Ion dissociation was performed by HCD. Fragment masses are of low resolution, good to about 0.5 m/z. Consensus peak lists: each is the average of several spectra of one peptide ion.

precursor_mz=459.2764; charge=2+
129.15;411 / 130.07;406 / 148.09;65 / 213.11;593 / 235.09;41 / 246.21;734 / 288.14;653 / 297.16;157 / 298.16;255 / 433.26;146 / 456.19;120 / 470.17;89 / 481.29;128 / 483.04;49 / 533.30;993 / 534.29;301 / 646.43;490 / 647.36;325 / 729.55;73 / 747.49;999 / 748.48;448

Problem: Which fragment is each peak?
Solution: y1-H2O+ = 129.15 | y2+ = 246.21 | y4+ = 533.30 | y4+ isotope = 534.29 | y5+ = 646.43 | y6-H2O+ = 729.55 | y6+ = 747.49 | y6+ isotope = 748.48

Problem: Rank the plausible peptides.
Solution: AVTITWVK (confidence 99%)

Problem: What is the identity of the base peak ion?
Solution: That's y6+ at m/z 747.49, in other words the last 6 residues (TITWVK), charge 1+.

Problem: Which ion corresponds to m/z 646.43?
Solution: Peak m/z 646.43 -> y5+: the last 5 residues (ITWVK), charge 1+.